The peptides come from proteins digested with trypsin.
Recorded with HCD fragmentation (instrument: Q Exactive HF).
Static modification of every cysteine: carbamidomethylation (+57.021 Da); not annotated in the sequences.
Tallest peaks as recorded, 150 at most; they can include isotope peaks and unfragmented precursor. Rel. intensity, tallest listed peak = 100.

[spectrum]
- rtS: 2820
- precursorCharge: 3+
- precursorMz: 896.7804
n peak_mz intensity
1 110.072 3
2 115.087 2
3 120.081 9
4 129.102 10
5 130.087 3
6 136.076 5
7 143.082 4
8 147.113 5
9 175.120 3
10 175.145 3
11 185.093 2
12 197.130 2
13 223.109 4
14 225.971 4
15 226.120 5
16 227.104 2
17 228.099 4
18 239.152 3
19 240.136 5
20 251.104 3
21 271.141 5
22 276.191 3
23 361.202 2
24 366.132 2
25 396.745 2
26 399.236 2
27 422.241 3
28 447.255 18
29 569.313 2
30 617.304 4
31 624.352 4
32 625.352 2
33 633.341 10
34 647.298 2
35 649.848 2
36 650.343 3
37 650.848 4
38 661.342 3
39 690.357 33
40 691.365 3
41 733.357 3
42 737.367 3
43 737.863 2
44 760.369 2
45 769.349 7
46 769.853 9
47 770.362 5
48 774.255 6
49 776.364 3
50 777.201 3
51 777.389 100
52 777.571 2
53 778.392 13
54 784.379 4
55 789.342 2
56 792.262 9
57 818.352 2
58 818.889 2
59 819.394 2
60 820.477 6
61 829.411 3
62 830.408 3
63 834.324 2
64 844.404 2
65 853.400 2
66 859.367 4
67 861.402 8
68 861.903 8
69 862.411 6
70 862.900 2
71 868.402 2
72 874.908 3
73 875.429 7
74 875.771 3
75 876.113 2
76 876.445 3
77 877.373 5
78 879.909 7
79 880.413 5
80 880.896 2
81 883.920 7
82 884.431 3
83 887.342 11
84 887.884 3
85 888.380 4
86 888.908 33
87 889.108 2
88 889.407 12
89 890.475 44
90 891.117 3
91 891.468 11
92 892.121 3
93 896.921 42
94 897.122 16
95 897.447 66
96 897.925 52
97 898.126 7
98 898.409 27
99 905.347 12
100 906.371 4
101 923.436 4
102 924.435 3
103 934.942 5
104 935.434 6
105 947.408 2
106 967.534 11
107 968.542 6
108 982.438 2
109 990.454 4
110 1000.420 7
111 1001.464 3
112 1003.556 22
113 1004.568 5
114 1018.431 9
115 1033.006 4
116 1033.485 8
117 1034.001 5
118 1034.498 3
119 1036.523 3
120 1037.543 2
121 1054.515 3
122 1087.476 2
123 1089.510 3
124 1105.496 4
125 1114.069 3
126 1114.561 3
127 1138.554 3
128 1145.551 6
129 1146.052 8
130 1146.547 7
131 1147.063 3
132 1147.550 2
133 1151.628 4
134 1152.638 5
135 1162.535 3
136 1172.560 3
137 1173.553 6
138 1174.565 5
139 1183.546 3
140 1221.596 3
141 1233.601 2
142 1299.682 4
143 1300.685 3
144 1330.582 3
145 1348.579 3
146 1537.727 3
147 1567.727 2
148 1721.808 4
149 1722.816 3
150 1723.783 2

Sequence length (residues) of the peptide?
The peptide has 23 residues.

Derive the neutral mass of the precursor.
2687.319 Da, the result of (m/z minus 1.00728) times 3.

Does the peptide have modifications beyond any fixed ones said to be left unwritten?
Yes - oxidation on M15.

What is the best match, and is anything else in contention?
AAQKPQPVFPSPEQM[Oxidation]LFDHEFTK
How sure: 99%

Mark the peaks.
110.072 = immonium H; 115.087 = a(2); 120.081 = immonium F; 129.102 = y(1)-H2O; 130.087 = y(1)-NH3; 143.082 = b(2); 147.113 = y(1); 240.136 = b(5)-NH3 2+; 271.141 = b(3); 361.202 = b(7) 2+; 399.236 = b(4); 624.352 = b(6); 625.352 = b(6) isotope; 647.298 = y(10)-H2O 2+; 661.342 = y(5); 760.369 = y(12)-H2O 2+; 769.349 = y(12) 2+; 769.853 = y(12) 2+ isotope; 776.364 = y(6); 820.477 = b(8); 861.402 = y(14) 2+; 861.903 = y(14) 2+ isotope; 862.411 = y(14) 2+ 2nd isotope; 891.117 = parent-NH3 3+; 923.436 = y(7); 924.435 = y(7) isotope; 934.942 = y(15) 2+; 967.534 = b(9); 968.542 = b(9) isotope; 1033.006 = y(17) 2+; 1036.523 = y(8); 1138.554 = b(20)-H2O 2+; 1145.551 = y(19) 2+; 1146.052 = y(19) 2+ isotope; 1146.547 = y(19) 2+ 2nd isotope; 1151.628 = b(11); 1152.638 = b(11) isotope; 1183.546 = y(9); 1537.727 = y(12); 1721.808 = y(14); 1722.816 = y(14) isotope

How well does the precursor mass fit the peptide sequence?
The calculated m/z is 896.7757, so the error is +5.2 ppm.